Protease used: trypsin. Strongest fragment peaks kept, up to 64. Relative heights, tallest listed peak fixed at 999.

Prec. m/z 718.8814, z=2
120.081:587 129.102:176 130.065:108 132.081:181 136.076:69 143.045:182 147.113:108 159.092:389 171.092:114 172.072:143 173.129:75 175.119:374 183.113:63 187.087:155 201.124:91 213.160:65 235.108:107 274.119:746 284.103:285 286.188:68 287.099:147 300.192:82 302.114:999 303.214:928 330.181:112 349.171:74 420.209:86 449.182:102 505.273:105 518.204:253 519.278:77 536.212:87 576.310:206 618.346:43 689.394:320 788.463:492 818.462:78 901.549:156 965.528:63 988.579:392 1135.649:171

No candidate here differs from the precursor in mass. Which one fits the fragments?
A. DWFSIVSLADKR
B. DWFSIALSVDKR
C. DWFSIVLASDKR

C: DWFSIVLASDKR.

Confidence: confident
Assigned peaks:
- Imm-F, 120.08
- Imm-W, 159.09
- internal SI-CO, 173.13
- y1, 175.12
- internal SI-H2O, 183.11
- internal SI, 201.12
- internal IV, 213.16
- internal FS, 235.11
- a2, 274.12
- b2-H2O, 284.10
- y2-NH3, 286.19
- internal SIV, 300.19
- b2, 302.11
- y2, 303.21
- b3, 449.18
- y4, 505.27
- b4-H2O, 518.20
- b4, 536.21
- y5, 576.31
- y6, 689.39
- y7, 788.46
- y8, 901.55
- y9, 988.58
- y10, 1135.65